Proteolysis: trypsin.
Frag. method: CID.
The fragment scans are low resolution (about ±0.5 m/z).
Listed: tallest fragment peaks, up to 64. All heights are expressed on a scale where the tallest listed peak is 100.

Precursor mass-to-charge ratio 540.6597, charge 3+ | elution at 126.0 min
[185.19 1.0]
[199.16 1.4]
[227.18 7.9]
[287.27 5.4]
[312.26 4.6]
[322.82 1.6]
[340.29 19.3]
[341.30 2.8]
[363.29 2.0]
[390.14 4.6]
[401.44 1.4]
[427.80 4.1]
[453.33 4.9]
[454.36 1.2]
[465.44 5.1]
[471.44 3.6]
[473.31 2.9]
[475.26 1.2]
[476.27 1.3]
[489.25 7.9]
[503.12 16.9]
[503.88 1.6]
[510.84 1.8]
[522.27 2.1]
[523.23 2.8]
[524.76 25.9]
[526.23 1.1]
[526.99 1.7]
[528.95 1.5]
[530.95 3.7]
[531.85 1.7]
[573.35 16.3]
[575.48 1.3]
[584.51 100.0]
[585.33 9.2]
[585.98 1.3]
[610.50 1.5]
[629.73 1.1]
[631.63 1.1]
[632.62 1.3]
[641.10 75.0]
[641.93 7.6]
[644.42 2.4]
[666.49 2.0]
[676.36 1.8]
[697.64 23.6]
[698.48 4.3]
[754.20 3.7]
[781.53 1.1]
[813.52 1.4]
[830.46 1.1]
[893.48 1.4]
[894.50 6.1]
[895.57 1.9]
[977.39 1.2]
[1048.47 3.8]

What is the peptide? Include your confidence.
(ac)-ALILPEKFQHILR, 0.99

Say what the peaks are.
666.49: y5
471.44: y7++
584.51: y9++
390.14: y9+++
641.10: y10++
427.80: y10+++
697.64: y11++
465.44: y11+++
754.20: y12++
503.12: y12+++
227.18: b2
453.33: b4
312.26: a3
340.29: b3 or b6++
454.36: b4 M+1

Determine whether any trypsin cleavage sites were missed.
Yes: after K7 (1 in all).